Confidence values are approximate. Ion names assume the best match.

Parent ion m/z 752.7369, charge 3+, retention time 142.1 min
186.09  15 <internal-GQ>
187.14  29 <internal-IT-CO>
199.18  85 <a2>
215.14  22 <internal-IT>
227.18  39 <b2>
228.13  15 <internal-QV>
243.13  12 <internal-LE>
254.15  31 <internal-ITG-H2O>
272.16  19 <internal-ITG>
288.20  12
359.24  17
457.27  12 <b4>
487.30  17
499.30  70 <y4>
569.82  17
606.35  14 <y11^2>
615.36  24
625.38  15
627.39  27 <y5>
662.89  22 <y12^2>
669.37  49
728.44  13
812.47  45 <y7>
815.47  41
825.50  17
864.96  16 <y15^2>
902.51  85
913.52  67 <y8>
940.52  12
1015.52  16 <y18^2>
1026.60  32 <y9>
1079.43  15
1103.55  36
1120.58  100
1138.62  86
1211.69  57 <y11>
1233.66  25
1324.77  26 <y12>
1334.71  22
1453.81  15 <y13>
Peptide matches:
1) LLETAM[+15.9949]QELGQITGQKPQVR, high, 99%
Molecular formula: C96H166N28O32S
Calculated mass: 2255.1944 Da
Error: -2.4 ppm
Bonds covered: 11 of 19
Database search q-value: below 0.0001
From protein: Large ribosomal subunit protein uL5 (rplE, Q8KAI4)
Species: Chlorobaculum tepidum
Precursor neutral mass: 2255.189 Da

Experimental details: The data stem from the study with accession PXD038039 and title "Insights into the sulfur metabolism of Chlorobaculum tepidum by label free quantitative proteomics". The material is from Chlorobaculum tepidum TLS. Experimental condition: material: whole cell lysate; time: 40 hours post incubation. Protease: trypsin. Fragmentation | HCD.